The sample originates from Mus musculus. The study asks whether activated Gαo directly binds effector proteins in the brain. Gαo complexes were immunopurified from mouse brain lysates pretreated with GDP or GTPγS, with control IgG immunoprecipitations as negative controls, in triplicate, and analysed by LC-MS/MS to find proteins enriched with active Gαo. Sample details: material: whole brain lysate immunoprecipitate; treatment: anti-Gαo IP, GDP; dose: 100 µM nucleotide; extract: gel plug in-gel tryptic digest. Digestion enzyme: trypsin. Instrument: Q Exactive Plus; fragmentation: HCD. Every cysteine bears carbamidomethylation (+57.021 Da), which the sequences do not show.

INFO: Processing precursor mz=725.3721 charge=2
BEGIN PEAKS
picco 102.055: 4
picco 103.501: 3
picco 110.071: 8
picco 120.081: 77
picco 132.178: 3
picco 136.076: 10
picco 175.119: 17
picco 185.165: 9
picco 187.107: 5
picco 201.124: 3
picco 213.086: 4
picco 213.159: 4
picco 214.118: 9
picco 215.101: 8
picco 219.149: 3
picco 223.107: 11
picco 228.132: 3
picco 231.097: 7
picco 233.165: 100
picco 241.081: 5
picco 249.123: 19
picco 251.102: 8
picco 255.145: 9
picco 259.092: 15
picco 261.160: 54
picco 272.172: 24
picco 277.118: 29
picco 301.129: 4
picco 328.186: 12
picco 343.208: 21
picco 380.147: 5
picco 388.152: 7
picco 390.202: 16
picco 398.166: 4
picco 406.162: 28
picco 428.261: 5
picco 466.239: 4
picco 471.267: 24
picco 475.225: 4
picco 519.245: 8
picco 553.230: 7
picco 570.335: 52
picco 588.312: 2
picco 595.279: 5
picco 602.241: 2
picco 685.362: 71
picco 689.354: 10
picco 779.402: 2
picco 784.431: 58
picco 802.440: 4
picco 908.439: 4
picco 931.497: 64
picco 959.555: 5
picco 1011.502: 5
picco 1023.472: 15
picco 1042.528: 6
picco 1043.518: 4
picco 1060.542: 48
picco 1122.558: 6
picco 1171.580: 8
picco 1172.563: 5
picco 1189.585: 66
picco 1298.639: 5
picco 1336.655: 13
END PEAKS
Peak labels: 175.119 y1, 272.172 y2, 343.208 y3, 471.267 y4, 570.335 y5, 685.362 y6, 784.431 y7, 931.497 y8, 1060.542 y9, 1189.585 y10, 1336.655 y11, 261.160 b2, 390.202 b3, 519.245 b4, 255.145 y2-NH3, 1042.528 y9-H2O, 1043.518 y9-NH3, 1171.580 y10-H2O, 1172.563 y10-NH3, 233.165 a2, 187.107 int VD-CO, 215.101 int VD, 228.132 int VQ, 231.097 int EE-CO, 241.081 int EE-H2O, 249.123 int FE-CO, 259.092 int EE, 277.118 int FE, 388.152 int FEE-H2O, 406.162 int FEE, 553.230 int FEEF, 102.055 imm. E, 120.081 imm. F
Interpretation: IFEEFVDVQAPR
Confidence: almost certain, 99%
Modified residues: none | Formula: C67H100N16O20 | Calculated mass: 1448.7300 Da | Precursor error: -0.2 ppm | Cleavages seen: 11 of 11 | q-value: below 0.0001 | Protein: Regulator of G-protein signaling 8 (Rgs8, Q8BXT1) | Species: Mus musculus